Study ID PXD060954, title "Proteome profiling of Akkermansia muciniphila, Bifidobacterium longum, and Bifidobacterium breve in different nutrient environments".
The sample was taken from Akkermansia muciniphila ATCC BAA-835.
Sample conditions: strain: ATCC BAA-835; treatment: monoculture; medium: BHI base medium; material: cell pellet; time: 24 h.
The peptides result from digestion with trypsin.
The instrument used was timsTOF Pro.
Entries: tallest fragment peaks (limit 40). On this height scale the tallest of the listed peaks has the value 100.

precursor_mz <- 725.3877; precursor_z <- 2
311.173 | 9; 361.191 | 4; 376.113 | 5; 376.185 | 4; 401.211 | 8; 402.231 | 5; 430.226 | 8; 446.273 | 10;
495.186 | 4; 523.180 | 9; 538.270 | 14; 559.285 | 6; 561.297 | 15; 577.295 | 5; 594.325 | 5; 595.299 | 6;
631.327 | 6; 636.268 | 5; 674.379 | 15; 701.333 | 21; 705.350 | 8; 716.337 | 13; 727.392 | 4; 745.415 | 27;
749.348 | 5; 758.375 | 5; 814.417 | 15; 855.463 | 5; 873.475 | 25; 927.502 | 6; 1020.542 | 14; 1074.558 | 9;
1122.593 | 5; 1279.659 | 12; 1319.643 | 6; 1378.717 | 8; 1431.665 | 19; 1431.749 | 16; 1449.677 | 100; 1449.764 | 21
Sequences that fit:
1) AVSATFQALN[+0.9840]GTLR (confidence 98%)
Error: -1.0 ppm
Share of listed intensity explained: 42%
Bond coverage: 8 of 13
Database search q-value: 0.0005
Taxon: Akkermansia muciniphila
Order taken from the database: S3-T5, G11-R14
Annotated peaks:
m/z 745.415: y7
m/z 873.475: y8
m/z 1449.764: precursor
m/z 561.297: y5
m/z 674.379: y6
m/z 1020.542: y9
m/z 1279.659: y12
m/z 446.273: y4
m/z 311.173: b4-H2O
m/z 430.226: b5
m/z 1378.717: y13
m/z 705.350: b7
m/z 631.327: y12-H2O(2+)
m/z 559.285: b6-H2O
m/z 577.295: b6
m/z 758.375: b8-H2O
m/z 402.231: a5
m/z 855.463: y8-H2O